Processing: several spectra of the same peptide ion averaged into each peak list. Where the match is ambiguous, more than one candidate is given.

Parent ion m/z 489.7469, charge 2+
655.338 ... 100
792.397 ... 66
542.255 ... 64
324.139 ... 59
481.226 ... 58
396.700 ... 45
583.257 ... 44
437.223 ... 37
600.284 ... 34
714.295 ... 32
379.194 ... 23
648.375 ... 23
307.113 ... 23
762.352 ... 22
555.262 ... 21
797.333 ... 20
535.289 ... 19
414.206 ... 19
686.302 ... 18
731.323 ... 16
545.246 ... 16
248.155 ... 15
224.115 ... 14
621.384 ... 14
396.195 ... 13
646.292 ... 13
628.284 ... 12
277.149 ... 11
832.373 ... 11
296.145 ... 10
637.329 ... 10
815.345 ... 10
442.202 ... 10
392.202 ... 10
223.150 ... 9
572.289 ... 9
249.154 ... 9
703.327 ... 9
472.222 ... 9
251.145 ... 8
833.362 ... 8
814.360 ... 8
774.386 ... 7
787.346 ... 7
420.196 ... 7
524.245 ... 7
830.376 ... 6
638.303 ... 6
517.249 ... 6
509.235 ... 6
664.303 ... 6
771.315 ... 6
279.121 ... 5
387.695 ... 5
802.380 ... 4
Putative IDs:
1) WHIYMTK (confidence 99%)
Mods: none
Formula: C47H67N11O10S
Share of listed intensity explained: 64%
Cleavages seen: 6 of 6
Order taken from the database: none
Labelled peaks:
y2 248.155
y3 379.194
y4 542.255
y5 655.338
y6 792.397
y6++ 396.700
b2 324.139
b3 437.223
b4 600.284
b5 731.323
b6 832.373
y4-H2O 524.245
y5-H2O 637.329
y5-NH3 638.303
y6-H2O 774.386
y6-H2O++ 387.695
b6-H2O 814.360
a2 296.145
a4 572.289
a5 703.327
parent-NH3++ 481.226
internal HI-CO 223.150
internal IY-CO 249.154
internal HI 251.145
internal IY 277.149
internal HIY 414.206
internal IYMT 509.235
internal HIYM 545.246

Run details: Sample from Zea mays. Fragmentation was done with CID.